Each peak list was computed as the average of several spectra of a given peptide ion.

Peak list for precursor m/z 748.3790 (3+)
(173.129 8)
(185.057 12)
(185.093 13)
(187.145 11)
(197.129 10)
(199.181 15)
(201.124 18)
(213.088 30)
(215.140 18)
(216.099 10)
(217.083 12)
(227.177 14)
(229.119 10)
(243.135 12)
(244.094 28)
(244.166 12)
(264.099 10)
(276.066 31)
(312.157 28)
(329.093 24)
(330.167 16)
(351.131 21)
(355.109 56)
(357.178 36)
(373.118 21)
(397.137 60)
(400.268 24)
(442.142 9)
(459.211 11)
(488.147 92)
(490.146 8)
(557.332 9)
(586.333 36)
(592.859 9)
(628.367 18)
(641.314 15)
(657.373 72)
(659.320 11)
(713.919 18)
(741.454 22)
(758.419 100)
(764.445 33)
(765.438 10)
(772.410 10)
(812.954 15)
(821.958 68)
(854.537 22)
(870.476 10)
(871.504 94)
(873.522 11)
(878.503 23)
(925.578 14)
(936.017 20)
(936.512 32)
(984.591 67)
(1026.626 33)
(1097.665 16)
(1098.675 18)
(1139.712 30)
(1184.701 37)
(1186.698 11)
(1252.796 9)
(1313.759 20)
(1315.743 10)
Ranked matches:
* Q[Gln->pyro-Glu]TC[Carbamidomethyl]DLDTLESLLLTAADRPK, secure
Calculated monoisotopic mass: 2242.1151 Da
Intensity explained: 71%
Bond coverage: 16 of 19
Species: Mus musculus
Fragment annotation: internal SL-CO 173.129; a2 185.093; internal TL-CO 187.145; internal TL-H2O 197.129; internal LL-CO 199.181; internal SL 201.124; b2 213.088; internal TL 215.140; internal DT 217.083; internal LL 227.177; internal DL 229.119; internal LE 243.135; y2 244.166; internal C[Carbamidomethyl]D 276.066; internal LDT-H2O 312.157; internal LDT 330.167; b3-H2O 355.109; b3 373.118; y3 400.268; internal DTLE 459.211; b4 488.147; y5 586.333; y11++ 592.859; y6 657.373; y13++ 713.919; y7 758.419; y14++ 764.445; y15-H2O++ 812.954; y15++ 821.958; y8 871.504; y16++ 878.503; y17++ 936.017; y17++ isotope 936.512; y9 984.591; y10 1097.665; y10 isotope 1098.675; y11 1184.701; y12 1313.759

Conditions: Taxonomy: Mus musculus. Acquired with HCD fragmentation.